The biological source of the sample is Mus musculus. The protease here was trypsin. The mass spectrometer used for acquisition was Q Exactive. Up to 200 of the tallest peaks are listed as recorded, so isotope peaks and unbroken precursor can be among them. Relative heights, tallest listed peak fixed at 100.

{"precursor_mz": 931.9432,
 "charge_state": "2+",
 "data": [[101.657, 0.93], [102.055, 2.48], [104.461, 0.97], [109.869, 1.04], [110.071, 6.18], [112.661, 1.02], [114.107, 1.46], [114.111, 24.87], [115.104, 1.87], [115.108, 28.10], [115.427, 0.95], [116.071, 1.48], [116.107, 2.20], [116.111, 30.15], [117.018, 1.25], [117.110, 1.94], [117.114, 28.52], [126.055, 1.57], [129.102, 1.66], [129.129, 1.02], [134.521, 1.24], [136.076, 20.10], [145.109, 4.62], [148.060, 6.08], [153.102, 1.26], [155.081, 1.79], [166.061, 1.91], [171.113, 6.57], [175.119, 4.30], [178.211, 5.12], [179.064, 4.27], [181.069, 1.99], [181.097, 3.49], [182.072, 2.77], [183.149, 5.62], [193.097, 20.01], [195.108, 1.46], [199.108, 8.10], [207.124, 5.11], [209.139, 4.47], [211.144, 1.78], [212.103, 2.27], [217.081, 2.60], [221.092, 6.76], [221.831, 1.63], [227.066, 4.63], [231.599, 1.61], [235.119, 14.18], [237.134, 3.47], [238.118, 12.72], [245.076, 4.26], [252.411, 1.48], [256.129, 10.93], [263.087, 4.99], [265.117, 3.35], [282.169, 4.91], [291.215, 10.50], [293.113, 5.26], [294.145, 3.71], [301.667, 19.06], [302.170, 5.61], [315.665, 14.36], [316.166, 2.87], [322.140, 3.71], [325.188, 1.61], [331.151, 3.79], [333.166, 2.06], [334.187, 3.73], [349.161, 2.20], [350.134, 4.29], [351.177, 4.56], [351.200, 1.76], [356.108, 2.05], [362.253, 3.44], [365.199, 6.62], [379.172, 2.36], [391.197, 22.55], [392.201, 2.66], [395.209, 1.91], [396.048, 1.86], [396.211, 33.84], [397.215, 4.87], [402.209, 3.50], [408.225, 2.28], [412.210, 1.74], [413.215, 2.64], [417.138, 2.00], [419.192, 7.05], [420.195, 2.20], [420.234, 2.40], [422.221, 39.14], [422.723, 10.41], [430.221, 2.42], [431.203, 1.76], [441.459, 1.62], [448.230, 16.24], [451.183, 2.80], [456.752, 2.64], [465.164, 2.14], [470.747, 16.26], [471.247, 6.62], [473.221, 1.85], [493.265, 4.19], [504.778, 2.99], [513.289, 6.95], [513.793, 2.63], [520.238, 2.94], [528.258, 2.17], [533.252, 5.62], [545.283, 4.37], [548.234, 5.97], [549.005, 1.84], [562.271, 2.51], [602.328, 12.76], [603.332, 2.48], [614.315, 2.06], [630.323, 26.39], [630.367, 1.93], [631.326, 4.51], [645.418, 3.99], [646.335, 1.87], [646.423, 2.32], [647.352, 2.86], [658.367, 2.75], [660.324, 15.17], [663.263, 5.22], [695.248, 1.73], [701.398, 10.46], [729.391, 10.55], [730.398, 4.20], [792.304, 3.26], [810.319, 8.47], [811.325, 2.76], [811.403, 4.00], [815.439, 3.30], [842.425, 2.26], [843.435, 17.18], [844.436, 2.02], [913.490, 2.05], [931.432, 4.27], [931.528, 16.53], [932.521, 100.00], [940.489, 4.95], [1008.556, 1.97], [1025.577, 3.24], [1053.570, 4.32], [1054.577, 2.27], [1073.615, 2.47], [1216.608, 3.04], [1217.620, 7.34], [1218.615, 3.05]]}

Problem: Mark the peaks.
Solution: y1 +E (148.06), y2 +D (263.09), y7 (810.32), b1 +[iTRAQ4plex]-H (282.17), b2 +N (396.21), b3 +P (493.27), b4 +H (630.32), b5 +V (729.39), b6 +N (843.44), b7 +P (940.49), b7^2+ (470.75), b8 +L (1053.57), y2-18 (245.08), y6-18 (695.25), y7-18 (792.30), b11-17^2+ (646.34), a4 (602.33), a5 (701.40), a6 (815.44), a8 (1025.58), internal-PTG-18 (238.12), internal-PTG (256.13), internal-TGY (322.14), internal-NPL (325.19), internal-PHV (334.19), internal-NPH (349.16), internal-GYE (350.13), internal-HVN (351.18), internal-PTGY (419.19), internal-NPHV (448.23), internal-TGYE (451.18), internal-GYED (465.16), internal-PHVNP (545.28), internal-PTGYE (548.23), internal-PHVNPL (658.37), internal-PTGYED (663.26), imm E (102.06), imm H (110.07), imm Y (136.08), tag ion (145.11), reporter (114.11), reporter (114.11), reporter (115.10), reporter (115.11), reporter (116.11), reporter (116.11), reporter (117.11), reporter (117.11), b2 M+1 (397.22), internal-PTGY M+1 (420.20), b7^2+ M+1 (471.25), a4 M+1 (603.33), b4 M+1 (631.33), b5 M+1 (730.40), y7 M+1 (811.33), b6 M+1 (844.44), b8 M+1 (1054.58)

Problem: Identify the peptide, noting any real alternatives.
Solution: [iTRAQ4plex]-HNPHVNPLPTGYEDE, probability 99%

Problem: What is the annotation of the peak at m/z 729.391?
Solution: The signal at m/z 729.391 corresponds to b5, namely the first 5 residues (HNPHV), charge 1+.